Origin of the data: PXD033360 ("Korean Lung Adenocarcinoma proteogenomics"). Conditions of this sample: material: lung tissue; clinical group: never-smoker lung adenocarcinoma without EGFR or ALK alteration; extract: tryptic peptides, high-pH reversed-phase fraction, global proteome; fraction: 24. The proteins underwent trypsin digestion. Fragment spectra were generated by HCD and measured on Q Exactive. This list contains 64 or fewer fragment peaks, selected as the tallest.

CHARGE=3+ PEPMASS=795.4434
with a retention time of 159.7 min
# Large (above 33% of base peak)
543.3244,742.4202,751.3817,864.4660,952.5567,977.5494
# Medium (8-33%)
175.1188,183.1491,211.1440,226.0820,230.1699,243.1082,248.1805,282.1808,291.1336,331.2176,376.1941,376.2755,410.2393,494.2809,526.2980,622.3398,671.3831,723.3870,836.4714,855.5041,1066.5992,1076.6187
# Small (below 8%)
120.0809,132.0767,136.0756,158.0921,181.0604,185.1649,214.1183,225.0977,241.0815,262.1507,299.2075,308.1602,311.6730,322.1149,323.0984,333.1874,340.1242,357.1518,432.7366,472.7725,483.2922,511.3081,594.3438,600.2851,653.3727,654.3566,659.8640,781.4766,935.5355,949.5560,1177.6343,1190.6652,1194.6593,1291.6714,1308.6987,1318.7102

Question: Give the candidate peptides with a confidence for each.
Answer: (tmt)-TYQELLVNQNPIAQPLASR (confident, 99%)

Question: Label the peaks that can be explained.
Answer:
175.1188 → y1+
262.1507 → y2+
333.1874 → y3+
543.3244 → y5+
671.3831 → y6+
742.4202 → y7+
855.5041 → y8+
952.5567 → y9+
1066.5992 → y10+
1194.6593 → y11+
1308.6987 → y12+
331.2176 → b1+
494.2809 → b2+
622.3398 → b3+
751.3817 → b4+
864.4660 → b5+
977.5494 → b6+
1076.6187 → b7+
1190.6652 → b8+
1318.7102 → b9+
158.0921 → y1-NH3+
526.2980 → y5-NH3+
653.3727 → y6-H2O+
654.3566 → y6-NH3+
935.5355 → y9-NH3+
1177.6343 → y11-NH3+
1291.6714 → y12-NH3+
594.3438 → a3+
723.3870 → a4+
836.4714 → a5+
949.5560 → a6+
183.1491 → int. PI-CO
211.1440 → int. PI
214.1183 → int. VN
243.1082 → int. NQ
282.1808 → int. PIA
357.1518 → int. NQN
410.2393 → int. PIAQ
136.0756 → Y immonium
230.1699 → whole tag

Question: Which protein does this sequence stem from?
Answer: H/ACA ribonucleoprotein complex subunit 2 (NHP2, Q9NX24), residues 23 to 41.

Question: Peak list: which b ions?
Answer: b1, b2, b3, b4, b5, b6, b7, b8 and b9.